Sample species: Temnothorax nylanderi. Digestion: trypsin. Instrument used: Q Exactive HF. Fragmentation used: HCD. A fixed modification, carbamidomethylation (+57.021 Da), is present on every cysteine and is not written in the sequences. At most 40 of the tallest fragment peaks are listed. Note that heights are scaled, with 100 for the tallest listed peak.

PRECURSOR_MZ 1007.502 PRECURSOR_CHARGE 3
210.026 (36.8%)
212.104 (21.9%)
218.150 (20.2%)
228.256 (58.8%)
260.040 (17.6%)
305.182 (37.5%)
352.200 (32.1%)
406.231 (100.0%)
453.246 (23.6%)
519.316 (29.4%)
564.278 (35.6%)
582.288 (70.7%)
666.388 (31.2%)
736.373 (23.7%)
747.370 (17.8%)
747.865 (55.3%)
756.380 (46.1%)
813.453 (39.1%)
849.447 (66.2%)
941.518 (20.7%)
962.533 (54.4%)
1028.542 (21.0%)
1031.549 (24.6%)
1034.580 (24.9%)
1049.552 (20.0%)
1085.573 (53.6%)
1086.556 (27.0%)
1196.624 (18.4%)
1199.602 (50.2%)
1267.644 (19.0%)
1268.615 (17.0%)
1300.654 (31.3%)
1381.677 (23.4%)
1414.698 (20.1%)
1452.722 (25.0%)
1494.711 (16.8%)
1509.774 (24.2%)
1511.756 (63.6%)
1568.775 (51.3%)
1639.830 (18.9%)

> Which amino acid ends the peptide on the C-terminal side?
The residue is lysine (K).

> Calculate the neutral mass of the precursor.
3019.484 Da. Working: subtract the proton mass 1.00728 from the m/z, then multiply by 3.

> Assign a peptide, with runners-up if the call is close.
{"LTHTEPGILSM[Oxidation]ANAGPNTNGSQFFITSAK": "high"}

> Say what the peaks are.
218.15 is y2, 305.18 is y3, 406.23 is y4, 519.32 is y5, 666.39 is y6, 813.45 is y7, 941.52 is y8, 1028.54 is y9, 1085.57 is y10, 1199.60 is y11, 1300.65 is y12, 1414.70 is y13, 1511.76 is y14, 756.38 is y14^2, 1568.78 is y15, 1639.83 is y16, 352.20 is b3, 453.25 is b4, 582.29 is b5, 736.37 is b7, 849.45 is b8, 962.53 is b9, 1049.55 is b10, 1267.64 is b12, 1381.68 is b13, 1452.72 is b14, 1494.71 is y14-NH3, 747.37 is y14-H2O^2, 747.87 is y14-NH3^2, 564.28 is b5-H2O, 1031.55 is b10-H2O, 212.10 is PN internal